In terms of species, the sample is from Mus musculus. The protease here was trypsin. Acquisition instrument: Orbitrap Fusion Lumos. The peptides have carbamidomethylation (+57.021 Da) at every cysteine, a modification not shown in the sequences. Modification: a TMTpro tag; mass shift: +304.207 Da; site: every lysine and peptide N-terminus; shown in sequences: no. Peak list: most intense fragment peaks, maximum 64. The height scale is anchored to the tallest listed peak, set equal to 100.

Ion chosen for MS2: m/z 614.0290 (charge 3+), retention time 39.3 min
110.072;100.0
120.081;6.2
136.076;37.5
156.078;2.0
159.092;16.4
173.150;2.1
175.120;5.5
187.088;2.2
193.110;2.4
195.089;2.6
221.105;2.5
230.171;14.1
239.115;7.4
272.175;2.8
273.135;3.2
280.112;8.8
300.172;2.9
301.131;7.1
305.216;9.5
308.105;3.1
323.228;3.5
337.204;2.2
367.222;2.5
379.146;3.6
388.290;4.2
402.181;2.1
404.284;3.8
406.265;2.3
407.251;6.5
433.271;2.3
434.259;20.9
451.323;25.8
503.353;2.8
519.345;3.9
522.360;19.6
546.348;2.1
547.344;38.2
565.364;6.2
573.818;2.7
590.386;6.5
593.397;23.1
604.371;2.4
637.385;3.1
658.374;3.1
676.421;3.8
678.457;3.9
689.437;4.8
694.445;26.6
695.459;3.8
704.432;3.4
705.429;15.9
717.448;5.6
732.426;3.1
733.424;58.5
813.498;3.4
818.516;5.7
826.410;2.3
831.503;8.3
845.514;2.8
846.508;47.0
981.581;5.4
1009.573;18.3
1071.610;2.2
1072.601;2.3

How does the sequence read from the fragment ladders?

Since the precursor at m/z 614.0290 has charge 3+, its neutral mass is 1839.065 Da.

y series | from C-terminus | start H2O + H+ (19.018):
y1 451.323: +432.305 = K(+304.21)
y2 522.360: +71.037 = A
y3 593.397: +71.037 = A
y4 694.445: +101.048 = T
y5 831.503: +137.058 = H
From the last y ion to the whole peptide (MH+): 1008.57 = an unresolved gap

b ions in order from the N-terminus, measured from a proton (1.007):
b1 434.259: +433.252 = E with the terminal +304.21
b2 547.344: +113.085 = L/I
b3 733.424: +186.080 = W
b4 846.508: +113.084 = L/I
b5 1009.573: +163.065 = Y

Calculated mass 1839.054 Da; matched peptide ELWLYHTAAK. Note that the steps do not separate L from I.

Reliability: 99%
Matched peaks: y1 +K at 451.323, y2 +A at 522.360, y3 +A at 593.397, y4 +T at 694.445, y5 +H at 831.503, b1 +E at 434.259, b2 +L at 547.344, b3 +W at 733.424, b4 +L at 846.508, b5 +Y at 1009.573, b6²⁺ +H at 573.818, y5-H2O at 813.498, y5-H2O²⁺ at 407.251, a1 at 406.265, a2 at 519.345, a3 at 705.429, a4 at 818.516, a5 at 981.581, int. HT-H2O at 221.105, int. HT at 239.115, int. LW-CO at 272.175, int. YH-CO at 273.135, int. LW at 300.172, int. YH at 301.131, int. YHT at 402.181, imm(H) at 110.072, imm(Y) at 136.076, imm(W) at 159.092, whole tag at 305.216